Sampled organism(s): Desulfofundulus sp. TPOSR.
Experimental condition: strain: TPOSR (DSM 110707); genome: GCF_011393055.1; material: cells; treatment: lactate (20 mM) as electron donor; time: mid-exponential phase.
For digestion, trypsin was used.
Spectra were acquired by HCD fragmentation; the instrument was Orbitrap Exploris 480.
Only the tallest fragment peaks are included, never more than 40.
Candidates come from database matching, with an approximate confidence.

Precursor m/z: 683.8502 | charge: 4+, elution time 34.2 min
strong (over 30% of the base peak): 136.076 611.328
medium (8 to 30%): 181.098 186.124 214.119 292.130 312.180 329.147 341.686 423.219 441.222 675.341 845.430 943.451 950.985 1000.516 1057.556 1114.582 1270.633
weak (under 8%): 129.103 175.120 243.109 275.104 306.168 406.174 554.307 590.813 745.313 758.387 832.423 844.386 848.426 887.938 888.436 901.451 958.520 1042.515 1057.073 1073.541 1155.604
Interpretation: YQNVDLVVVRENTEDLYAGIEHR
Est. probability: 99%
PTMs: none
Elemental formula: C119H186N34O40
Monoisotopic mass: 2731.3566 Da
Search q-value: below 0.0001
Neutral mass: 2731.372 Da
Order taken from the database: Y1-Q2, D5-L6, V9-E14
What each peak is:
136.08: Y immonium
175.12: y1
186.12: internal NV-CO
214.12: internal NV
243.11: internal QN
275.10: b2-NH3
292.13: b2
306.17: y5²⁺
312.18: y2
329.15: internal NVD
341.69: y6²⁺
406.17: b3
423.22: y7²⁺
441.22: y3
554.31: y4
611.33: y5
832.42: b7
845.43: y7
887.94: b15²⁺
888.44: b15²⁺ M+1
901.45: y15²⁺
950.99: y16²⁺
958.52: y8
1000.52: y17²⁺
1073.54: y9
1114.58: y19²⁺
1155.60: y20-NH3²⁺
1270.63: b22-H2O²⁺